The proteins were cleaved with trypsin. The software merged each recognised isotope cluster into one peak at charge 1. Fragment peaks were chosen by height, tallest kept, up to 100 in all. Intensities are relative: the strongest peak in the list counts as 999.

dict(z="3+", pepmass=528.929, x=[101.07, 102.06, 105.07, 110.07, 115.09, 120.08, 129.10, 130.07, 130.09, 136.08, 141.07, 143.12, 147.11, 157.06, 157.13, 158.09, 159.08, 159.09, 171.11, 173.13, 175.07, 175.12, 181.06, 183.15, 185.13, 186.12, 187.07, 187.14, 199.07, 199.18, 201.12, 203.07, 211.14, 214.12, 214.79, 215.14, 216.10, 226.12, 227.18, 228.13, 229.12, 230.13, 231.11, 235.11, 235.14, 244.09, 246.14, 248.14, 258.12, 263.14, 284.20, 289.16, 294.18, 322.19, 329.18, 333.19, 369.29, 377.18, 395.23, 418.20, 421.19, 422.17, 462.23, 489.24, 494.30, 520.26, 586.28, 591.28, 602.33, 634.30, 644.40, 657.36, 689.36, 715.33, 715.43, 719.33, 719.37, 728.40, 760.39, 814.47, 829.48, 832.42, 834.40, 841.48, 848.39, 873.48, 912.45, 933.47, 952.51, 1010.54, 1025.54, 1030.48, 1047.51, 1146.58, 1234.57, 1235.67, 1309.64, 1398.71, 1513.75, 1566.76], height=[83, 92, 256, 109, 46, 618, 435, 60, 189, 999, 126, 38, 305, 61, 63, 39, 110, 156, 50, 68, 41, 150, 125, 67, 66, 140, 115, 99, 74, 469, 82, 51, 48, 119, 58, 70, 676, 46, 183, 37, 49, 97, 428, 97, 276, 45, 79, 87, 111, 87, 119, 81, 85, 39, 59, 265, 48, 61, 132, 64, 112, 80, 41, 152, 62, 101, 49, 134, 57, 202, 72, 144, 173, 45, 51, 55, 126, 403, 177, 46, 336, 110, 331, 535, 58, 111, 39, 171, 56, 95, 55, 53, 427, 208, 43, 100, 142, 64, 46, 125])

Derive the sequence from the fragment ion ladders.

The neutral mass of the precursor (m/z 528.929, 3+) is 1583.765 Da.

y fragments, read from the C-terminus, starting with one water and one proton (19.018):
y1 175.12: +156.10 = R
y2 289.16: +114.04 = N
y3 418.20: +129.04 = E
y4 489.24: +71.04 = A
y5 602.33: +113.09 = L/I
y6 689.36: +87.03 = S
y7 760.39: +71.03 = A
y8 873.48: +113.09 = L/I
y9 1010.54: +137.06 = H
y? 1398.71: +388.17 = a gap of unknown composition
y? 1513.75: +115.04 = D
Gap between the last y ion and the whole peptide (MH+): 71.02 = A

b series (read from the N-terminus; start 1.007, a proton):
b? 187.07: +186.06 = a gap that may be W, or A + D, or E + G (this step gives no order)
b? 244.09: +57.02 = G

Across the two ladders, b 244.09 to the complement of y 1010.54: 331.15 = a gap of unknown composition

From these steps alone: ADG{331.15}HLASLAENR. Each L may be isoleucine.

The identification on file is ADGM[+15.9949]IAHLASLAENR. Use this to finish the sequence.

M[+15.9949]IA accounts for the 331.15 gap (calc. 331.157).
The peptide's calculated mass is 1583.773 Da.

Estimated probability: 99%
Peaks accounted for:
ion	m/z
imm. E	102.06
imm. H	110.07
y1-NH3	158.09
a2	159.08
y1	175.12
b2	187.07
a3	216.10
b3	244.09
y2	289.16
y3	418.20
y4	489.24
y5	602.33
y6	689.36
y7	760.39
y8	873.48
y9	1010.54
y13	1398.71
y14	1513.75
Probably co-isolated: QFYVNVDKEEWK [z=3] - y1 147.11, y2 333.19, y3 462.23, y4 591.28, y5 719.37, y6 834.40, y7 933.47, y8 1047.51, y9 1146.58, y10 1309.64